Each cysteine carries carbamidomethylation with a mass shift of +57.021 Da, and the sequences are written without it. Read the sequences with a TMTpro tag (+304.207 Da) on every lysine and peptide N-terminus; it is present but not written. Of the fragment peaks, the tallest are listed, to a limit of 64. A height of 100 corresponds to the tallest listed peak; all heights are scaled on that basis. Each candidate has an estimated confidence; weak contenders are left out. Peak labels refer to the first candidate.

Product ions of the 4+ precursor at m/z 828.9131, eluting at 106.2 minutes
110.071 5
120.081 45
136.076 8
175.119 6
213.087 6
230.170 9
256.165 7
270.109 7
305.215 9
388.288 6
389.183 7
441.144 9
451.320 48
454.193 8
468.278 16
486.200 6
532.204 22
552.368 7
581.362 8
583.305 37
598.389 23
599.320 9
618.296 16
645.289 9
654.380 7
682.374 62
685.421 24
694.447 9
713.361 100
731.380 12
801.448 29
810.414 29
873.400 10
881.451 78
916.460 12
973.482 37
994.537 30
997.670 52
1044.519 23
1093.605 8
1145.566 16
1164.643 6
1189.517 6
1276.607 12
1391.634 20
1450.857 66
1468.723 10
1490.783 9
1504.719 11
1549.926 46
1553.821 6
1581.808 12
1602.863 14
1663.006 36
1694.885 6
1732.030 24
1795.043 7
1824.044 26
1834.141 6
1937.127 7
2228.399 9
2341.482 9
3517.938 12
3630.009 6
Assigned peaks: y1 = 175.119, y5 = 618.296, y6 = 731.380, y8 = 916.460, y9 = 973.482, y10 = 1044.519, y11 = 1145.566, y12 = 1276.607, y13 = 1391.634, y14 = 1504.719, b1 = 468.278, b2 = 599.320, b3 = 713.361, b4 = 810.414, b5 = 881.451, b6 = 994.537, b7 = 1093.605, b8 = 1164.643, int PDG = 270.109, int PDGFD = 532.204, int PDGFDI = 645.289, imm F = 120.081, imm Y = 136.076, intact tag = 305.215
Putative peptide: YMNPAIVAPDGFDIIDMTAGGQINSNQR, probability 0.99
Modifications: only the fixed ones
Calculated monoisotopic mass: 3311.6239 Da
Share of listed intensity explained: 44%
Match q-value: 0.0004
Taxon: Rattus norvegicus
Order taken from the database: P9-I14, G21-Q22, N24-Q27

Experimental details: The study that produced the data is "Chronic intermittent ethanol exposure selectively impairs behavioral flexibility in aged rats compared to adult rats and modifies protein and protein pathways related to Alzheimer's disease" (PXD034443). Organism of origin: Rattus norvegicus. The sample: material: hippocampus; time: young adult (8 weeks old at start); tmt mix: ethanol gavage and water gavage rats; fraction: 4. Digested with trypsin. The instrument was Q Exactive HF.